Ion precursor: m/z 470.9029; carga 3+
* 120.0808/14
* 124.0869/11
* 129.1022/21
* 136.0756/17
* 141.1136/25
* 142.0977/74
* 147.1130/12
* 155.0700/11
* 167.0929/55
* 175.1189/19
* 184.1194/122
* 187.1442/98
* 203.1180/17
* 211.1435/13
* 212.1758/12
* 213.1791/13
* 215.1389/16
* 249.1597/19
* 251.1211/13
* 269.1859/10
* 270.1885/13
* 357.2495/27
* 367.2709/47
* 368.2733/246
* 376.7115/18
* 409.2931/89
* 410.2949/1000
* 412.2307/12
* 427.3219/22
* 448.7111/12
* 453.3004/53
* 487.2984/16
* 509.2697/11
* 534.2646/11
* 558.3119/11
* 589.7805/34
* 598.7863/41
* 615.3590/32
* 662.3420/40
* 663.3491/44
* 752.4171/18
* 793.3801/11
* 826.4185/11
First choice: TLEEDAHQQIAR
P(correct): 90%
Competing matches: none found
Modified residues: none
Formula: C58H95N19O22
Error: -2.1 ppm
Backbone bonds with an ion: 7 of 11
From protein: Phenazine biosynthesis-like domain-containing protein 1 (Pbld1, Q9DCG6)
Protein positions: 29-40
Species: Mus musculus
Stretches of unproven order: T1-L2, E4-D5, Q9-A11
Fragment assignments: 175.1189 [y(1)] | 187.1442 [a(2)] | 215.1389 [b(2)] | 376.7115 [y(6)^2+] | 412.2307 [y(7)^2+] | 487.2984 [y(4)] | 534.2646 [y(9)^2+] | 589.7805 [y(10)-H2O^2+] | 598.7863 [y(10)^2+] | 615.3590 [y(5)] | 752.4171 [y(6)]

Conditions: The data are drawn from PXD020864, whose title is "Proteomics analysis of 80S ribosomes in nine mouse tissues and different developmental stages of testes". Species: Mus musculus. The study profiles the protein composition of 80S monosomes purified from nine adult mouse tissues to look for tissue-specific ribosome heterogeneity. It also profiles testes at 1, 2, 3 and 4 weeks after birth to follow ribosome composition during testis development. Experimental condition: material: kidney; time: adult; extract: 80S ribosome (monosome) proteins. Digestion enzyme: trypsin. The fragmentation method was HCD, and the measurements were made on Orbitrap Fusion Lumos.